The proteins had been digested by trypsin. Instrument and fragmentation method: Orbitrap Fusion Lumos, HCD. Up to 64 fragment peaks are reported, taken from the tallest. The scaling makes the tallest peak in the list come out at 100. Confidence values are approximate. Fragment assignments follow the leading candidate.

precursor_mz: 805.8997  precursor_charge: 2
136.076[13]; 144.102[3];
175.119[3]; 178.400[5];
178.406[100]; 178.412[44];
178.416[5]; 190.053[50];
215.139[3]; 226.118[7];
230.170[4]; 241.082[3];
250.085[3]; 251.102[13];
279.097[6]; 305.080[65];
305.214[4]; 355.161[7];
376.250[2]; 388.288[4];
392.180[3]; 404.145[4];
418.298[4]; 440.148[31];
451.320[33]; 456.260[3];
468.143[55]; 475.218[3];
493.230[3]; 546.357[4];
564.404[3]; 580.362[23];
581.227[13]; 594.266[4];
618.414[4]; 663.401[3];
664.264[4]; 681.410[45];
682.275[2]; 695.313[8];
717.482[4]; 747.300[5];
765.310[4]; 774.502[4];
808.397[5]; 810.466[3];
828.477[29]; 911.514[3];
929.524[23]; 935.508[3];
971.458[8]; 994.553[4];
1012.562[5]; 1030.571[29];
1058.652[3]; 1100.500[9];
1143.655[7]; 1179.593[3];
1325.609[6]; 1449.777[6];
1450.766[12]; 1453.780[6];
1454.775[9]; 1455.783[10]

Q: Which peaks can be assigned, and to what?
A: imm. Y 136.076, b1 190.053, LT internal 215.139, b2-CH4SO 241.082, DY-CO internal 251.102, DY internal 279.097, b2 305.080, tag ion 305.214, DYL internal 392.180, b3-CH4SO 404.145, a3 440.148, y1 451.320, y5-H2O++ 456.260, b3 468.143, DYLT internal 493.230, y2 580.362, b4 581.227, y3-H2O 663.401, b5-H2O 664.264, y3 681.410, b5 682.275, b6-H2O 765.310, y4-H2O 810.466, y4 828.477, y5-H2O 911.514, y5 929.524, y6-H2O 1012.562, y6 1030.571, y7 1143.655

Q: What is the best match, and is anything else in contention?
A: (+42.01)-M(+15.99)DYLTTFTEK(+304.21)
P(correct): 0.99

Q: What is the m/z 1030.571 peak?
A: The identity of the m/z 1030.571 peak is y6: the last 6 residues (TTFTEK), charge 1+.

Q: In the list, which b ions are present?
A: b1, b2, b3, b4 and b5.